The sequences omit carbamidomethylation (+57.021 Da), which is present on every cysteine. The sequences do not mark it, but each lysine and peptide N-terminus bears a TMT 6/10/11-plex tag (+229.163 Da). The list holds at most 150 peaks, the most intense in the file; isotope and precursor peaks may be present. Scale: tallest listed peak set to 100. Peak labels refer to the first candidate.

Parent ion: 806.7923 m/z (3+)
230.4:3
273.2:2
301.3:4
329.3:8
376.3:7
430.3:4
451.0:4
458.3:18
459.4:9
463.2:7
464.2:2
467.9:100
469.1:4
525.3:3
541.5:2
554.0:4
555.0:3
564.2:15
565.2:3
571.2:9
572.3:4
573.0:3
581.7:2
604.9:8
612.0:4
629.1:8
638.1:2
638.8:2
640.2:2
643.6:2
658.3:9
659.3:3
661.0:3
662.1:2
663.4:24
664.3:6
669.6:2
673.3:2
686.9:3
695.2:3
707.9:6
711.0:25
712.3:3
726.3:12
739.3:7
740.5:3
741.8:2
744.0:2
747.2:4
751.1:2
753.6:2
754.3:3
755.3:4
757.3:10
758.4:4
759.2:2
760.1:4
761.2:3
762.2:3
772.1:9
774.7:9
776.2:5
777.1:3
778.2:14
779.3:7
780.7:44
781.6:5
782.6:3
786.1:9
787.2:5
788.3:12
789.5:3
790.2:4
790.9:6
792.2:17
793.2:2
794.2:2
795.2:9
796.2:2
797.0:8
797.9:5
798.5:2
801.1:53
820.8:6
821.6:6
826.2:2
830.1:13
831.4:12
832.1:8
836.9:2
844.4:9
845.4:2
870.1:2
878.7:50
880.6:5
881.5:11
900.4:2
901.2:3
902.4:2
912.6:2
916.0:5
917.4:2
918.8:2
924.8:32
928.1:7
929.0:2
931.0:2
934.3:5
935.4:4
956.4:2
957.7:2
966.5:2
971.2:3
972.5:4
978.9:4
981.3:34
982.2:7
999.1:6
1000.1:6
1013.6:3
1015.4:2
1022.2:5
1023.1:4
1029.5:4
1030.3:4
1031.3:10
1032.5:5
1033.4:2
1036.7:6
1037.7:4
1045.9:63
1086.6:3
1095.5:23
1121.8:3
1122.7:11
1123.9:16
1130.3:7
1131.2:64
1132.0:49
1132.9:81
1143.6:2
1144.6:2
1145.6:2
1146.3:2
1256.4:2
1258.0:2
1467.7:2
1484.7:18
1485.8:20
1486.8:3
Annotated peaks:
  329.3 b1
  376.3 y1
  430.3 a2
  458.3 b2
  463.2 y2
  464.2 y2+i
  467.9 y6²⁺
  564.2 y3
  565.2 y3+i
  571.2 b3
  629.1 b10²⁺
  658.3 b4
  659.3 b4+i
  663.4 y4
  664.3 y4+i
  757.3 b5
  758.4 b5+i
  778.2 y5
  779.3 y5+i
  788.3 y12²⁺
  801.1 p-H2O³⁺
  831.4 y13²⁺
  844.4 b6
  845.4 b6+i
  878.7 b14²⁺
  924.8 y15²⁺
  981.3 y16²⁺
  1029.5 b8
  1045.9 y17²⁺
  1143.6 b9
  1144.6 y8-H2O
  1484.7 b12
  1485.8 b12+i
Suggested sequence: VELSVSGQNLLDRDVTSK
ID confidence: 99%
Modified residues: only the fixed ones | Theoretical neutral mass: 2417.3531 Da | Matched intensity: 43% | Bond coverage: 15 of 17 | From protein: Copine-2 (Cpne2, P59108) | Protein positions: 26-43

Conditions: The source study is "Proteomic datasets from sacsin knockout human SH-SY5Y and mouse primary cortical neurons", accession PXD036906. Taxon: Mus musculus. The sample was digested using trypsin. Fragmentation: CID. Fragments were measured at unit resolution, so match them within 0.5 m/z.